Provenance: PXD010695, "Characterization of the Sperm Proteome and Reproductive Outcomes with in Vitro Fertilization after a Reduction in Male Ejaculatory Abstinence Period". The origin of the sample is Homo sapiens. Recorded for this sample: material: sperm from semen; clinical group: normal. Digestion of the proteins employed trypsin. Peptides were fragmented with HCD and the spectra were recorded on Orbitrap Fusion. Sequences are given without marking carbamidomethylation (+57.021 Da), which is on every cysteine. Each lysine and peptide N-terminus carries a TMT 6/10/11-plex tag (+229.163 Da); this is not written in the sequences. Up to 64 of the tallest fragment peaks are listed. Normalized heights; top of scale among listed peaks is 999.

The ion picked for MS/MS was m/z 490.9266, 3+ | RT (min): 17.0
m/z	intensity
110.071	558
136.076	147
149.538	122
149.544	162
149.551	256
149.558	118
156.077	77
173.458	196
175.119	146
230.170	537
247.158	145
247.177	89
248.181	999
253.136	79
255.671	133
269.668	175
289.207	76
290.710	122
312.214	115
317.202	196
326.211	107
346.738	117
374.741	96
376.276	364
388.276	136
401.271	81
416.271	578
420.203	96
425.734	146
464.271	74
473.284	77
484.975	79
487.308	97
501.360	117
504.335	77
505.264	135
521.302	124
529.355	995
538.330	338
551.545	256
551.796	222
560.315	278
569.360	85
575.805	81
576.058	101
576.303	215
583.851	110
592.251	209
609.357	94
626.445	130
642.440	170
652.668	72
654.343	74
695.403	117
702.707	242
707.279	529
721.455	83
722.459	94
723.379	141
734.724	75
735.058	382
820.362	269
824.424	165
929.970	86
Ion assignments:
whole tag: 230.170
y5: 560.315
b4: 576.303
y7: 824.424
Y immonium: 136.076
y1: 175.119
y6: 723.379
b3: 505.264
y4: 473.284
Putative peptide: GAM(+15.99)AATYSALNR
Probability: 0.90
Theoretical neutral mass: 1469.7500 Da
Precursor error: +5.4 ppm
Protein's organism: Homo sapiens
Stretches of unproven order: G1-M3, A9-N11